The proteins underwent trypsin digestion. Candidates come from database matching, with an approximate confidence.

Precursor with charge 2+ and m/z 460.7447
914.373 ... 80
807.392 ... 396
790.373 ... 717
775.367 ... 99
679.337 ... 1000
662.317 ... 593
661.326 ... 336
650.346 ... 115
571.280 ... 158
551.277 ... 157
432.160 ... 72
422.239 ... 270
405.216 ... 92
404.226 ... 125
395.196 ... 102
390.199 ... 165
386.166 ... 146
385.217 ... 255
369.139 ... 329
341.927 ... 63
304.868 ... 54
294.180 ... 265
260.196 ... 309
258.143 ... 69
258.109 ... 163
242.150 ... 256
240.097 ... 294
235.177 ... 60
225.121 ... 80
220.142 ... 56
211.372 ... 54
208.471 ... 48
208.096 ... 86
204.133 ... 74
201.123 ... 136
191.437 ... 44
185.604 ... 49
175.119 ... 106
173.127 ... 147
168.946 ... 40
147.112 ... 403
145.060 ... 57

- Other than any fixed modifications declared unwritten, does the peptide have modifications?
  No reportable modification.

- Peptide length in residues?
  Its length is 7 residues.

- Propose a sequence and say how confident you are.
  LQQEQFK
Match confidence: 0.99

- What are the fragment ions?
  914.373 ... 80 none
807.392 ... 396 y6
790.373 ... 717 y6-NH3
775.367 ... 99 none
679.337 ... 1000 y5
662.317 ... 593 y5-NH3
661.326 ... 336 y5-H2O
650.346 ... 115 none
571.280 ... 158 none
551.277 ... 157 y4
432.160 ... 72 none
422.239 ... 270 y3
405.216 ... 92 y3-NH3
404.226 ... 125 y3-H2O
395.196 ... 102 y6-H2O++
390.199 ... 165 none
386.166 ... 146 int(QQE)
385.217 ... 255 none
369.139 ... 329 none
341.927 ... 63 none
304.868 ... 54 none
294.180 ... 265 y2
260.196 ... 309 none
258.143 ... 69 none
258.109 ... 163 int(QE)
242.150 ... 256 b2
240.097 ... 294 int(QE-H2O)
235.177 ... 60 none
225.121 ... 80 b2-NH3
220.142 ... 56 none
211.372 ... 54 none
208.471 ... 48 none
208.096 ... 86 none
204.133 ... 74 none
201.123 ... 136 none
191.437 ... 44 none
185.604 ... 49 none
175.119 ... 106 none
173.127 ... 147 none
168.946 ... 40 none
147.112 ... 403 y1
145.060 ... 57 none

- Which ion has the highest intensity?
  The ion at m/z 679.337 is y5, corresponding to the last 5 residues (QEQFK), charge 1+.

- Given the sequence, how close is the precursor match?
  Calculated m/z: 460.7454; error: -1.6 ppm.

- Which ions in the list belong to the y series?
  y1, y2, y3, y4, y5 and y6.